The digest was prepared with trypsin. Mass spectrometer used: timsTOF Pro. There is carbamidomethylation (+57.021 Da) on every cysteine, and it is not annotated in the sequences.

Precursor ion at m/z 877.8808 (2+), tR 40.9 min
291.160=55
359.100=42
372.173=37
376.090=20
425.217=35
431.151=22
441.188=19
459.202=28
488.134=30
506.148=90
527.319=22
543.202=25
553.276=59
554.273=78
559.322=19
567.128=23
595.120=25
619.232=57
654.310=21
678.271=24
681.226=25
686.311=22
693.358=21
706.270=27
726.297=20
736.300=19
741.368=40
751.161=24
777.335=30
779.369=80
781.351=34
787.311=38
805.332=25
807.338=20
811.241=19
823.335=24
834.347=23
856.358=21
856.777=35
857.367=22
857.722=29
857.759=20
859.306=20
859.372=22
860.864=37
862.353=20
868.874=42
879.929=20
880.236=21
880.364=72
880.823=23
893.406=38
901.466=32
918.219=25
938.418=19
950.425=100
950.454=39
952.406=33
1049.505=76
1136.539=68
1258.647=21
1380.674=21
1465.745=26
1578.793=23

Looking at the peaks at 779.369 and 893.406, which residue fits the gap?
The residue matching the gap of 114.037 is asparagine (N), residue mass 114.043.

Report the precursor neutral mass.
M = (m/z − 1.00728) × 2 = 1753.747 Da.

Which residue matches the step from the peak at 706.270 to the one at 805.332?
The difference is 99.062, which corresponds to valine (V), residue mass 99.068.

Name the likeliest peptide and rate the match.
CSEELSVGNPEGAFMK
Certainty: confident, 99%

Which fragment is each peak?
359.10 b3-H2O, 372.17 EEL internal, 425.22 y3, 459.20 SEEL internal, 488.13 b4-H2O, 506.15 b4, 553.28 y5, 619.23 b5, 678.27 a6, 706.27 b6, 777.34 a7, 779.37 y7, 787.31 b7-H2O, 805.33 b7, 862.35 b8, 868.87 parent-H2O++, 893.41 y8, 950.45 y9, 1049.51 y10, 1136.54 y11

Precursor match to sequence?
The mass error is -10.3 ppm, as the calculated m/z is 877.8898.

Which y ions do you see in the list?
y3, y5, y7, y8, y9, y10 and y11.